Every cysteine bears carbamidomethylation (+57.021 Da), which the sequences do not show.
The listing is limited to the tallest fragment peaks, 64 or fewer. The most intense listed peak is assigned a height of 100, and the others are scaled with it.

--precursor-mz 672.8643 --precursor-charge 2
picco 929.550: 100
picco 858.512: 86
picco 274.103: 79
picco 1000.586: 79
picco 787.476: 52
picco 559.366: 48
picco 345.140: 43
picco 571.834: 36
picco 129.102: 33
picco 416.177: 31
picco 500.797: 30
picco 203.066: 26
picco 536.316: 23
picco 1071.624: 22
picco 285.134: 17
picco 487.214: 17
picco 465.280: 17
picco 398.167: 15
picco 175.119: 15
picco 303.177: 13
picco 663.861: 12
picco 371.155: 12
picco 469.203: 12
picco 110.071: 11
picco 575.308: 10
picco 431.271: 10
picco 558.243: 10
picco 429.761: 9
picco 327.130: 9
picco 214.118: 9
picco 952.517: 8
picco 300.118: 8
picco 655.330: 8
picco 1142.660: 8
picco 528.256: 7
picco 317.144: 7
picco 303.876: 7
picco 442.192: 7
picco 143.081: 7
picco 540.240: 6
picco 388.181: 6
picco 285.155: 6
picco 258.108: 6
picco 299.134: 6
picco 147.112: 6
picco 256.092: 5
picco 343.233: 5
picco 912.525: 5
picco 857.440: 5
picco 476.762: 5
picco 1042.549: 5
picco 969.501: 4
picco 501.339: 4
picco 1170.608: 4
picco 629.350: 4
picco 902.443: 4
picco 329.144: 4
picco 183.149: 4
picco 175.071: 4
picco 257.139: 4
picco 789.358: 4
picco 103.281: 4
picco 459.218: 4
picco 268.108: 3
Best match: SN[Deamidated]AAAAALDKKQR (0.99)
Mods: deamidation on N2
Monoisotopic mass: 1343.7157 Da
Error: -1.2 ppm
Explained intensity: 82%
Cleavages seen: 11 of 12
Observed mass: 1343.714 Da
Residues the ladder does not order: L8-D9
Fragment assignments:
175.119 → y1
303.177 → y2
431.271 → y3
559.366 → y4
787.476 → y6
858.512 → y7
429.761 → y7++
929.550 → y8
465.280 → y8++
1000.586 → y9
500.797 → y9++
1071.624 → y10
536.316 → y10++
1142.660 → y11
571.834 → y11++
629.350 → y12++
203.066 → b2
274.103 → b3
345.140 → b4
416.177 → b5
487.214 → b6
1042.549 → b11
1170.608 → b12
912.525 → y8-NH3
256.092 → b3-H2O
327.130 → b4-H2O
398.167 → b5-H2O
469.203 → b6-H2O
540.240 → b7-H2O
175.071 → a2
317.144 → a4
388.181 → a5
459.218 → a6
663.861 → prec-H2O++
143.081 → AA internal
214.118 → AAA internal
258.108 → N[Deamidated]AA internal
285.155 → AAAA internal
329.144 → N[Deamidated]AAA internal

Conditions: Taxon: Homo sapiens. Sample details: material: right atrium biopsy; clinical group: mitral valve regurgitation; fraction: 3. Enzymatic digestion was performed using trypsin. Measured on Q Exactive (HCD).